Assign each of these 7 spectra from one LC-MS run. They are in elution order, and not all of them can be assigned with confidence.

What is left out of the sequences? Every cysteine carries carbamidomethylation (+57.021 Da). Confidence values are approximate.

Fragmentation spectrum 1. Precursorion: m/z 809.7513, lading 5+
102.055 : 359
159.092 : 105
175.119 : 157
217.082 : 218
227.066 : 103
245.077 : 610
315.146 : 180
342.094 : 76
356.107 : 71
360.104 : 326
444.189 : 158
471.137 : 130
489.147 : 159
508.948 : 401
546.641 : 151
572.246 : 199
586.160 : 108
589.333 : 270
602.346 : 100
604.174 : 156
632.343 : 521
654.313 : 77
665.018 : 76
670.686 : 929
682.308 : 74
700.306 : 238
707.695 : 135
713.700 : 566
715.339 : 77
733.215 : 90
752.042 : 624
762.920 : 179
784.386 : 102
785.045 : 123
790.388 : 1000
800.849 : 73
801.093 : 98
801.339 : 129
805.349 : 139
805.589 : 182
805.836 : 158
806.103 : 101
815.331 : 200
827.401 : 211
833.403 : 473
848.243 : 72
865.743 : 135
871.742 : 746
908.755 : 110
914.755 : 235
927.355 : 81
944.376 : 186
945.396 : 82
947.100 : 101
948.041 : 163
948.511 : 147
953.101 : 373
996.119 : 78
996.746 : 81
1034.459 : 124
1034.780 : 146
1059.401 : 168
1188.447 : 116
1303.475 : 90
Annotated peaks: 175.119 y1 +R; 602.346 y10++; 762.920 y13++ +PSH; 508.948 y13+++; 546.641 y14+++ +I; 589.333 y15+++ +Q; 632.343 y16+++ +E; 670.686 y17+++ +D; 713.700 y18+++ +E; 752.042 y19+++ +D; 790.388 y20+++ +D; 833.403 y21+++ +E; 871.742 y22+++ +D; 914.755 y23+++ +E; 953.101 y24+++ +D; 996.119 y25+++ +E; 1034.459 y26+++ +D; 315.146 b2 +WQ; 444.189 b3 +E; 572.246 b4 +Q; 700.306 b5 +Q; 815.331 b6 +D; 944.376 b7 +E; 1059.401 b8 +D; 1188.447 b9 +E; 1303.475 b10 +D; 927.355 b7-NH3; 217.082 int(DE-CO); 227.066 int(DE-H2O); 245.077 int(DE); 342.094 int(DED-H2O); 360.104 int(DED); 489.147 int(DEDE); 102.055 Imm-E; 159.092 Imm-W
Candidate peptides:
1. WQEQQDEDEDEDEDDEDEQIPSHP[+15.9949]PRRPSHGKR (0.20)
2. WQEQQDEDEDEDEDDEDEQIPSHPP[+15.9949]RRPSHGKR (0.20)
3. WQEQQDEDEDEDEDDEDEQIPSHPPRRP[+15.9949]SHGKR (0.20)
4. WQEQQDEDEDEDEDDEDEQIPSHPPRRPSH[+15.9949]GKR (0.15)
The peaks do not settle the modification site.

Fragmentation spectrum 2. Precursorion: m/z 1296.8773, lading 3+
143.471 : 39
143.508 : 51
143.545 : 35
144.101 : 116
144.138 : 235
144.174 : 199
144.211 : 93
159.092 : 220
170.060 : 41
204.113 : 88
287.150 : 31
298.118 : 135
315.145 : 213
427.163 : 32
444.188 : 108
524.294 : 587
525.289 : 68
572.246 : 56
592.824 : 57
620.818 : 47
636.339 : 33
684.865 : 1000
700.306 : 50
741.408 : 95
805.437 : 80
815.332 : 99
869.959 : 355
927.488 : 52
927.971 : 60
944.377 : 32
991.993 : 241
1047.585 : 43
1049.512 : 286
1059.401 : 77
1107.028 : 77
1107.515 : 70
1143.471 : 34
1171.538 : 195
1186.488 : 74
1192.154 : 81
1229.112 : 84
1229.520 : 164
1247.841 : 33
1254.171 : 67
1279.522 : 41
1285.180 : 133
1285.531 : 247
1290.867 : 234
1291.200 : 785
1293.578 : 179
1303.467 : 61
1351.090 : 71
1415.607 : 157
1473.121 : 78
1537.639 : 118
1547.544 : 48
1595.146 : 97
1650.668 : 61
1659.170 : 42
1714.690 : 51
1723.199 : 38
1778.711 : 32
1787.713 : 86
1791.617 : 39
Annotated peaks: 1047.585 y9; 524.294 y9++; 592.824 y10++ +H; 636.339 y11++ +S; 684.865 y12++ +P; 741.408 y13++ +I; 805.437 y14++ +Q; 869.959 y15++ +E; 991.993 y17++ +ED; 1049.512 y18++ +D; 1107.028 y19++ +D; 1171.538 y20++ +E; 1293.578 y22++ +ED; 1351.090 y23++ +D; 1415.607 y24++ +E; 1473.121 y25++ +D; 1537.639 y26++ +E; 1595.146 y27++ +D; 1659.170 y28++ +Q; 1723.199 y29++ +Q; 1192.154 y30+++ +E; 315.145 b2 +WQ; 444.188 b3 +E; 572.246 b4 +Q; 700.306 b5 +Q; 815.332 b6 +D; 944.377 b7 +E; 1059.401 b8 +D; 1303.467 b10 +ED; 1547.544 b12 +ED; 1791.617 b14 +ED; 1650.668 y28-NH3++; 1714.690 y29-NH3++; 298.118 b2-NH3; 427.163 b3-NH3; 287.150 a2; 1290.867 precursor-H2O+++; 1291.200 precursor-NH3+++; 159.092 Imm-W
Candidate peptides:
1. WQEQQDEDEDEDEDDEDEQIPSHPP[+15.9949]RRPSHGK (0.20)
2. WQEQQDEDEDEDEDDEDEQIPSHP[+15.9949]PRRPSHGK (0.20)
3. WQEQQDEDEDEDEDDEDEQIPSHPPRRP[+15.9949]SHGK (0.20)
4. WQEQQDEDEDEDEDDEDEQIPSHPPRRPSH[+15.9949]GK (0.15)
The peaks do not settle the modification site.

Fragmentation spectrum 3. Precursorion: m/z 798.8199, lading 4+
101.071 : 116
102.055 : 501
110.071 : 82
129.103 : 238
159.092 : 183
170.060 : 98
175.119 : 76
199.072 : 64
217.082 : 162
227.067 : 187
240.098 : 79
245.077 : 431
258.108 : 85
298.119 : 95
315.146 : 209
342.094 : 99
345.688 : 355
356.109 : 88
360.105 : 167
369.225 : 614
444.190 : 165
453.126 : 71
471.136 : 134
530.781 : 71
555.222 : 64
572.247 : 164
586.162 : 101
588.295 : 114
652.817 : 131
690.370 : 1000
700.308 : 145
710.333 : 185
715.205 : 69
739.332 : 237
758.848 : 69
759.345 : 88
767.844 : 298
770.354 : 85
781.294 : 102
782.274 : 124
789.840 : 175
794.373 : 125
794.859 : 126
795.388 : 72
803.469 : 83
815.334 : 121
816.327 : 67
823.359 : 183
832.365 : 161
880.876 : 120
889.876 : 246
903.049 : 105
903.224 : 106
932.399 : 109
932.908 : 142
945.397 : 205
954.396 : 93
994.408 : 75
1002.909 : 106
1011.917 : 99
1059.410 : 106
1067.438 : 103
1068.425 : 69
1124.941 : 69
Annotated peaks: none made
Candidate peptides: no peptide assigned

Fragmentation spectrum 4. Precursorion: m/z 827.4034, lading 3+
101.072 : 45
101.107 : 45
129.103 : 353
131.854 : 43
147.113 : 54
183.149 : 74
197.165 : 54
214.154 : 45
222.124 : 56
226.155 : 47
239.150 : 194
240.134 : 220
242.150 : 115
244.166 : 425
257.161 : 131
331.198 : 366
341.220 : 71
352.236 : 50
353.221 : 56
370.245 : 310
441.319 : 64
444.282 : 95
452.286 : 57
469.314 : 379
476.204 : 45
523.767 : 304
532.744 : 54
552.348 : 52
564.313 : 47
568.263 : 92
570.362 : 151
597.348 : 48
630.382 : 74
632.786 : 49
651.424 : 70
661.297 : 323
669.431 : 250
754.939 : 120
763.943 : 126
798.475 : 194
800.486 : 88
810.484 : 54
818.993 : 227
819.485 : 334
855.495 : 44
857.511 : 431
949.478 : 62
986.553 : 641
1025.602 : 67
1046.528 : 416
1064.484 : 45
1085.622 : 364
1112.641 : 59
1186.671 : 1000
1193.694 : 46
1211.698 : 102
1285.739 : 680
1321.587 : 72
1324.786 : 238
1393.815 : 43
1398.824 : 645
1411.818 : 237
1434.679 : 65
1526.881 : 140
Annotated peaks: 147.113 y1 +K; 564.313 y5; 949.478 y9; 1046.528 y10 +P; 523.767 y10++; 568.263 b10++; 632.786 b11++ +E; 1321.587 b12 +G; 661.297 b12++; 1434.679 b13 +L; 129.103 y1-H2O; 101.107 Imm-K
Candidate peptides:
1. SVEMHHEALTEGLPGDNVGFNVK (0.40)

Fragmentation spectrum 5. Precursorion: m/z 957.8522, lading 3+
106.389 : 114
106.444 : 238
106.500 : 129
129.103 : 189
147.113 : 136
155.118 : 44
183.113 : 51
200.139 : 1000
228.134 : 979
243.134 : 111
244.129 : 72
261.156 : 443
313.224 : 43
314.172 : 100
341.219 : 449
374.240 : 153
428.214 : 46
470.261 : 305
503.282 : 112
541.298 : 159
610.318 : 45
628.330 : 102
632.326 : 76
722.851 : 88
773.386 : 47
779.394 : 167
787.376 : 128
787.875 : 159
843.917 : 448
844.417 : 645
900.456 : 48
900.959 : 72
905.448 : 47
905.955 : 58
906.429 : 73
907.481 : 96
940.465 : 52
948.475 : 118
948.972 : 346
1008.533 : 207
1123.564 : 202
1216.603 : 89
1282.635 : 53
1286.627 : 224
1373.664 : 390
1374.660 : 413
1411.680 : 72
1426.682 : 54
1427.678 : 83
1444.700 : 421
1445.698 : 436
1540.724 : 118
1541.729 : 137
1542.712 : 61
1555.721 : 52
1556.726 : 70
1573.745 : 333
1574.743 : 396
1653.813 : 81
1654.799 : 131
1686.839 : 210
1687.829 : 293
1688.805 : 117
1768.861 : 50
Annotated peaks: 147.113 y1 +K; 1216.603 y12; 787.376 b7; 900.456 b8 +L; 129.103 y1-H2O; 200.139 y2-H2O; 1282.635 b12-H2O
Candidate peptides:
1. ALNDHHVLLEGTLLKPNMVTPGSQSAK with an M+1 precursor (0.55)

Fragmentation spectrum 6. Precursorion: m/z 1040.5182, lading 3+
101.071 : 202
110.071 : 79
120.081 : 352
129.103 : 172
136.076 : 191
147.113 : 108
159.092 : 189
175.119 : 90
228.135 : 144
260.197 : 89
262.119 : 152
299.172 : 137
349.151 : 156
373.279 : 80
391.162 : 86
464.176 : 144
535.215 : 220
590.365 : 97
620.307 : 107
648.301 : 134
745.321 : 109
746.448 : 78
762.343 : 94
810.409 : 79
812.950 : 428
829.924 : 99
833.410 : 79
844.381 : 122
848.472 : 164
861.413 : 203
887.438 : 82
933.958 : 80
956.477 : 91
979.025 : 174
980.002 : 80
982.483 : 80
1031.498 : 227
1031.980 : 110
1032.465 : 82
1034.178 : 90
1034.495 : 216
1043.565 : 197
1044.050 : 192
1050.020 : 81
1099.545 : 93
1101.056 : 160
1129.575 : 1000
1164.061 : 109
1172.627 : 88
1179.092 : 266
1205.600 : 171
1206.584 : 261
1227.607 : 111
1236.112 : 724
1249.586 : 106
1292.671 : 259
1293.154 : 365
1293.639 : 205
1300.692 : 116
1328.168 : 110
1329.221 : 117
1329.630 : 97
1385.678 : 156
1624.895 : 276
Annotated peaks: 147.113 y1 +K; 260.197 y2 +L; 373.279 y3 +L; 1300.692 y11; 1624.895 y14 +PNI; 812.950 y14++; 848.472 y15++ +A; 979.025 y18++ +GGF; 1101.056 y20++ +DE; 1129.575 y21++ +G; 1179.092 y22++ +V; 1236.112 y23++ +N; 1292.671 y24++ +I; 1328.168 y25++ +A; 1385.678 y26++ +D; 349.151 b3 +YGQ; 464.176 b4 +D; 535.215 b5 +A; 648.301 b6 +I; 762.343 b7 +N; 861.413 b8 +V; 129.103 y1-H2O; 1227.607 y23-NH3++; 745.321 b7-NH3; 844.381 b8-NH3; 620.307 a6; 1034.178 precursor-H2O+++; 1034.495 precursor-NH3+++; 228.135 int(IN); 262.119 int(GGF); 299.172 int(AIN); 391.162 int(EGGF); 101.071 Imm-Q; 120.081 Imm-F; 136.076 Imm-Y
Candidate peptides:
1. YGQDAINVGDEGGFAPNIQENKEGLELLK with an M+1 precursor (0.99)

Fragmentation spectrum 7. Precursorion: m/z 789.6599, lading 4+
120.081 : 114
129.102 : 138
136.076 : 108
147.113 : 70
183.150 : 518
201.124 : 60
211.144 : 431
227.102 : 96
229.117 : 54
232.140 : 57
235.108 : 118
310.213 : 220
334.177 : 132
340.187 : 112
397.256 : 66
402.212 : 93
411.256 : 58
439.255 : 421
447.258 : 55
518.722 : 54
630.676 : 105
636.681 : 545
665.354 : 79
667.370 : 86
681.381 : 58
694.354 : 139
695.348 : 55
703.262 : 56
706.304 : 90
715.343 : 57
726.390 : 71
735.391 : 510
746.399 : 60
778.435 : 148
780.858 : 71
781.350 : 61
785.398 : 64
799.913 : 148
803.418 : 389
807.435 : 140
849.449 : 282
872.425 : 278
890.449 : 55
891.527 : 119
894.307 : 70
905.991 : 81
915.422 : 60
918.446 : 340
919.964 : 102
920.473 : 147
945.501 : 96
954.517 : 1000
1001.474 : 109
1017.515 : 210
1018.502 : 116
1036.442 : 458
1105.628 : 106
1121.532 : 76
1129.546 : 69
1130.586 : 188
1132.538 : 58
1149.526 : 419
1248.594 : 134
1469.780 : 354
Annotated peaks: 147.113 y1 +K; 397.256 y3 +IH; 746.399 y6 +PHD; 803.418 y7 +G; 402.212 y7++; 918.446 y8 +D; 1017.515 y9 +V; 1469.780 y13; 735.391 y13++; 799.913 y14++ +E; 849.449 y15++ +V; 905.991 y16++ +I; 954.517 y17++ +P; 636.681 y17+++; 235.108 b2 +YA; 334.177 b3 +V; 447.258 b4 +I; 1036.442 b9; 1149.526 b10 +L; 1248.594 b11 +V; 129.102 y1-H2O; 1121.532 a10; 785.398 precursor-NH3++++; 183.150 int(PI-CO); 201.124 int(VE-CO); 211.144 int(PI); 227.102 int(EP); 229.117 int(VE); 310.213 int(LVP); 340.187 int(PEI); 439.255 int(PIVE); 665.354 int(PIVEPE); 667.370 int(PEILVD); 136.076 Imm-Y
Candidate peptides:
1. YAVICQEN[+0.9840]GLVPIVEPEILVDGPHDIHK (0.85)
2. YAVICQ[+0.9840]ENGLVPIVEPEILVDGPHDIHK (0.10)
The peaks do not settle the modification site.

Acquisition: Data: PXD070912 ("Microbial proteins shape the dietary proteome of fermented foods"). The sample was digested using trypsin. Recorded with HCD fragmentation (instrument: Orbitrap Exploris 480).